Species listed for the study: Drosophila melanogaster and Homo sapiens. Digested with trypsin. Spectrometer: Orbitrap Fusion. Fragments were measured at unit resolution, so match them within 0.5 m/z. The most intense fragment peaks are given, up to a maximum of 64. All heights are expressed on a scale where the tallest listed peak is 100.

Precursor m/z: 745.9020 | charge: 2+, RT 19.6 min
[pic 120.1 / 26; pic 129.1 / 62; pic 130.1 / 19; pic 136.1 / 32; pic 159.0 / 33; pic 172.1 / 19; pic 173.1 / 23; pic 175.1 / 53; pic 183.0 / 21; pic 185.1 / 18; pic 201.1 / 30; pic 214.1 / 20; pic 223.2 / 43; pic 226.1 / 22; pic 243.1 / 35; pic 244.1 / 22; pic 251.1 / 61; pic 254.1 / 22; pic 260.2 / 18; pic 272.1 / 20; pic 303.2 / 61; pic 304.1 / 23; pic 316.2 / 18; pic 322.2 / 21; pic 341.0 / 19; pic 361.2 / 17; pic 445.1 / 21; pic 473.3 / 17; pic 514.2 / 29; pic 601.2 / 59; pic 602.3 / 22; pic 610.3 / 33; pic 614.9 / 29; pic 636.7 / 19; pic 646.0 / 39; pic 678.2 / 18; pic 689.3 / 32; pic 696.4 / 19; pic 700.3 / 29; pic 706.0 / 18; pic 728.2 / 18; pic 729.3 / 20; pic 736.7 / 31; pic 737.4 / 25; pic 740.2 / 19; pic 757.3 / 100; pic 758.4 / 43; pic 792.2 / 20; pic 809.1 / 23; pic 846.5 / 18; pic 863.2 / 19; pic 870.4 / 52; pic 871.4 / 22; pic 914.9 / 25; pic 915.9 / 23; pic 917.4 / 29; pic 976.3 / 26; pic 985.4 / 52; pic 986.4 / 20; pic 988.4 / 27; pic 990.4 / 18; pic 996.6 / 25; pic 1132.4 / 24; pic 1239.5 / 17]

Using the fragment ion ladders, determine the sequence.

The 2+ precursor at m/z 745.9020 corresponds to a neutral mass of 1489.789 Da.

We read the y series from the C-terminus, starting from water plus a proton (19.018):
y1 175.1: +156.1 = R
y2 303.2: +128.1 = K/Q
y4 514.2: +211.0 = a mass that would fit N + P
y5 601.2: +87.0 = S
y6 700.3: +99.1 = V
y7 757.3: +57.0 = G
y8 870.4: +113.1 = L/I
y9 985.4: +115.0 = D
y10 1132.4: +147.0 = F
From the end of the y ladder to the whole peptide (MH+): 358.4 = an unread stretch

Reading the b ions from the N-terminus, with a proton (1.007) as the start:
b2 201.1: +200.1 = a mass that would fit A + E, or L/I + S, or T + V
b3 272.1: +71.0 = A

Joining the ladders at b 272.1 and y 1132.4: 87.3 = S

Reading, N- to C-terminus: [gap 200.1]ASFDLGVS[gap 211.0](K/Q)R (unresolved stretches are given as masses). I and L are not distinguished.

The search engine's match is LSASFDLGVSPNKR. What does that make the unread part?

The gap of 200.1 is LS, calculated 200.116.
The gap of 211.0 is PN, calculated 211.096.
Its calculated mass is 1489.789 Da, and the precursor gives 1489.789.

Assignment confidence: 0.99
Peak identities: y1 (175.1); y2 (303.2); y4 (514.2); y5 (601.2); y6 (700.3); y7 (757.3); y8 (870.4); y9 (985.4); y10 (1132.4); y11++ (610.3); y12++ (646.0); y13++ (689.3); b2 (201.1); b3 (272.1); b2-H2O (183.0); b3-H2O (254.1); b4-H2O (341.0); a2 (173.1); parent-H2O++ (736.7); imm F (120.1); y5 13C (602.3); y7 13C (758.4); y8 13C (871.4); y9 13C (986.4)